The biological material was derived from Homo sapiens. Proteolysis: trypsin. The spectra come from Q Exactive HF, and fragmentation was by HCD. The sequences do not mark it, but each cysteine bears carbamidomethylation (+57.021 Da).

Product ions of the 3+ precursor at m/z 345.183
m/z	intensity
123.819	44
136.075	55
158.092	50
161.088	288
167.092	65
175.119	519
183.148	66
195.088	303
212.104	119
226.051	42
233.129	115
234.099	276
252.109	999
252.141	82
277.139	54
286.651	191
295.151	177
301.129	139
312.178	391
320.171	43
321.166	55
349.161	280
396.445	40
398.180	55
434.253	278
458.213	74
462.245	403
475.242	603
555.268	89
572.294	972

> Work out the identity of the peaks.
136.08 = immonium Y, 158.09 = y1-NH3, 167.09 = a2, 175.12 = y1, 195.09 = b2, 212.10 = internal GGP, 234.10 = b3-H2O, 252.11 = b3, 286.65 = y4^2, 295.15 = y2-NH3, 301.13 = internal YH, 312.18 = y2, 321.17 = a4, 349.16 = b4, 398.18 = internal PYH, 434.25 = a5, 458.21 = y3-NH3, 462.25 = b5, 475.24 = y3, 555.27 = y4-NH3, 572.29 = y4

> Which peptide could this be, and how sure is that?
  HGGPLPYHR: very strong, 99%

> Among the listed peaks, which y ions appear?
y1, y2, y3 and y4.

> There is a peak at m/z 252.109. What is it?
The ion observed at m/z 252.109 is b3. It represents the first 3 residues (HGG), charge 1+.